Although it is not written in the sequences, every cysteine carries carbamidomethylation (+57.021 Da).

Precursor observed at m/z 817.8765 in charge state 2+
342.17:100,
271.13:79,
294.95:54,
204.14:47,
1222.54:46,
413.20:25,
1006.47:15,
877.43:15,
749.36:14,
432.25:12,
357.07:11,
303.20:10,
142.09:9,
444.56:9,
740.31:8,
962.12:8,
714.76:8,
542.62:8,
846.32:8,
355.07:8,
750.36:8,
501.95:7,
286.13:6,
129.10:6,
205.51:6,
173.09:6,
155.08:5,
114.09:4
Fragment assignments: 204.14 is y2, 303.20 is y3, 432.25 is y4, 749.36 is y7, 877.43 is y8, 1006.47 is y9, 1222.54 is y11, 142.09 is b1, 271.13 is b2, 342.17 is b3, 413.20 is b4, 129.10 is y1-H2O, 740.31 is b7-H2O, 114.09 is a1
Shortlist:
1. [Acetyl]-VEAADTEQTSEEVGK (very strong)
Mods: acetylation on the N-terminus; Matched intensity: 72%; Backbone bonds with an ion: 10 of 14; Source protein: Protein Mdm4 (MDM4, O15151); Residues: 255-269; Order not fixed by the main ion series: D5-T6, T9-E11, G14-K15

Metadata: The material is from Homo sapiens. Proteolysis was carried out with trypsin. Precursors were fragmented using HCD.